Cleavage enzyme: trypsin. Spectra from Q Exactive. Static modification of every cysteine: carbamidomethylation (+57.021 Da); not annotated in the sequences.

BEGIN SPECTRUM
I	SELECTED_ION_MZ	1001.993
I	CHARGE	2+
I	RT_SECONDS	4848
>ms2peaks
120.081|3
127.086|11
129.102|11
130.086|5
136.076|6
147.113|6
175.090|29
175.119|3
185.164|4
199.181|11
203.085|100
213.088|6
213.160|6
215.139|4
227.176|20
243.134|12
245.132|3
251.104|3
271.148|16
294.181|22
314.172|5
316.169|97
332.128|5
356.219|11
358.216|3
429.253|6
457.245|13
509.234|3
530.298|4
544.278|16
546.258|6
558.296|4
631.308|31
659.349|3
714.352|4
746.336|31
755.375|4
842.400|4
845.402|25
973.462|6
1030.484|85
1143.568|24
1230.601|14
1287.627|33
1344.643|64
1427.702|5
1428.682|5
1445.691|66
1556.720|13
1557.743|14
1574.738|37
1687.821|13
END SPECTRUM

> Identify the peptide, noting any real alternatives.
AMLLETGGSIGQVDSSYFK (confidence 99%)

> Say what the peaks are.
{"y1": 147.11, "y2": 294.18, "y3": 457.25, "y4": 544.28, "y5": 631.31, "y6": 746.34, "y7": 845.40, "y8": 973.46, "y9": 1030.48, "y10": 1143.57, "y11": 1230.60, "y12": 1287.63, "y13": 1344.64, "y14": 1445.69, "y15": 1574.74, "y16": 1687.82, "b2": 203.09, "b3": 316.17, "b4": 429.25, "b5": 558.30, "b6": 659.35, "y1-H2O": 129.10, "y1-NH3": 130.09, "y15-H2O": 1556.72, "b8-H2O": 755.38, "b9-H2O": 842.40, "a2": 175.09, "a5": 530.30, "internal LL-CO": 199.18, "internal LE-CO": 215.14, "internal LL": 227.18, "internal LE": 243.13, "internal ML": 245.13, "internal SY": 251.10, "internal LLE": 356.22, "internal MLL": 358.22, "imm(F)": 120.08, "imm(Y)": 136.08}

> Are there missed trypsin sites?
Zero missed sites.